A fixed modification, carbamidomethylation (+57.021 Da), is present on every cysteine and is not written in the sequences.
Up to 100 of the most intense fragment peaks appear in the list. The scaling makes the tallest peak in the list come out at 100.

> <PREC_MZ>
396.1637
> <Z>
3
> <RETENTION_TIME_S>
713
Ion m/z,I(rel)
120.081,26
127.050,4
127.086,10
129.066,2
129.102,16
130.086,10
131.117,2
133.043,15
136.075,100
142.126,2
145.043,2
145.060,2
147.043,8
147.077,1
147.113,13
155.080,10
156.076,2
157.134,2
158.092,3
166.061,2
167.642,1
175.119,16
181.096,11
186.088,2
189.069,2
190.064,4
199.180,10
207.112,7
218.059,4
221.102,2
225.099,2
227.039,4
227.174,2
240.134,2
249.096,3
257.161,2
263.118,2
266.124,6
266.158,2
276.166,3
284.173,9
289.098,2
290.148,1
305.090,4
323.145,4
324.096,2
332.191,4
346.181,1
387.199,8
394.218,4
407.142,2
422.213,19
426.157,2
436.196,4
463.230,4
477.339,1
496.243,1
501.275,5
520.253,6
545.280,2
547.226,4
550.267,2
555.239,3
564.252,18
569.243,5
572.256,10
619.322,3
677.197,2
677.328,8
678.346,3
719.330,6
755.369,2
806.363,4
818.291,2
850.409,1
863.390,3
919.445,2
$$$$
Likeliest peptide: YCGSFCQHK [very strong, 99%]
Modifications: only the fixed ones; Calculated monoisotopic mass: 1185.4695 Da; Error: -0.2 ppm; Matched intensity: 47%; Backbone bonds with an ion: 6 of 8; Order not shown by the fragments: Y1-C2, C6-Q7
Explained peaks:
- F immonium, 120.081
- y1-H2O, 129.102
- y1-NH3, 130.086
- C(cam) immonium, 133.043
- Y immonium, 136.075
- y1, 147.113
- y2, 284.173
- int CGS, 305.090
- b2, 324.096
- y3-H2O, 394.218
- int CQH, 426.157
- y4-NH3, 555.239
- y4, 572.256
- y5, 719.330
- y6, 806.363
- y7, 863.390

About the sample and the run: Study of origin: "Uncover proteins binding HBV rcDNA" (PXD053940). Taxonomy: Homo sapiens. Conditions of this sample: strain: HepG2-NTCP-K7; material: cell extract; time: 5 min; extract: streptavidin bead pull-down, urea elution. Digestion: trypsin. Setup: Orbitrap Exploris 480, HCD.